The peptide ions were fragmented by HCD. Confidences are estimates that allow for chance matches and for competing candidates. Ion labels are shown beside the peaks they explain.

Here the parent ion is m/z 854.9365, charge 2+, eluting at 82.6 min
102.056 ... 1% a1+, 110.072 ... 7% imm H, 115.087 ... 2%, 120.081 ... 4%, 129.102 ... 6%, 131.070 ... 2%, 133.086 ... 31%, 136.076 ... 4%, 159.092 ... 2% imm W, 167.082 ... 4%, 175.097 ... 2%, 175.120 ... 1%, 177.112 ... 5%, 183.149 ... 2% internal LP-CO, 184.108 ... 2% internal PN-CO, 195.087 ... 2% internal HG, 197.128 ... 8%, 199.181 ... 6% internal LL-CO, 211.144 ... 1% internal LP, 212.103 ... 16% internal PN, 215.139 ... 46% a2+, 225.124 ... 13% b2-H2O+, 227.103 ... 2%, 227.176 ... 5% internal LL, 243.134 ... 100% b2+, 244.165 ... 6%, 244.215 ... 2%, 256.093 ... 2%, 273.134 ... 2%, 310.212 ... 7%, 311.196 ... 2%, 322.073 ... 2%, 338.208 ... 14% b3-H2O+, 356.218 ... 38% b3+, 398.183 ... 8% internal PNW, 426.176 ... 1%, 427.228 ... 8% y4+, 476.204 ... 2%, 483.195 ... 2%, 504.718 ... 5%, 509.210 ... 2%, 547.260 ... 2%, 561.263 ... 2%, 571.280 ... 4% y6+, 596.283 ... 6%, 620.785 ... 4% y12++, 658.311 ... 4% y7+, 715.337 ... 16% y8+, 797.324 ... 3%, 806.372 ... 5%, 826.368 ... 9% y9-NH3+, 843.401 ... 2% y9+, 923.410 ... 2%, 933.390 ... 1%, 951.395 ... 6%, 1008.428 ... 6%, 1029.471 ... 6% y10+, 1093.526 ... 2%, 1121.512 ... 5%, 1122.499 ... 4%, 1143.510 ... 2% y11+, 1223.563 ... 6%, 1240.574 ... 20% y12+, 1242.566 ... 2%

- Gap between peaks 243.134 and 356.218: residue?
  A residue mass of 113.084, that of leucine or isoleucine (L/I), matches the observed gap of 113.084.

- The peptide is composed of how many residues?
  16 residues in total.

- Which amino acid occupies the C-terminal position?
  T = threonine.

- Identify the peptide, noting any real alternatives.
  {"ELLLPNWQGSGSHGLT": 0.99}

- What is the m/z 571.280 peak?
  m/z 571.280 is labelled y6+, which refers to the last 6 residues (GSHGLT), charge 1+.

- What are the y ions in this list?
  y4, y6, y7, y8, y9, y10, y11 and y12.

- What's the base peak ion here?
  It is b2+ at m/z 243.134: the first 2 residues (EL), charge 1+.

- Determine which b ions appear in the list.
  b2 and b3.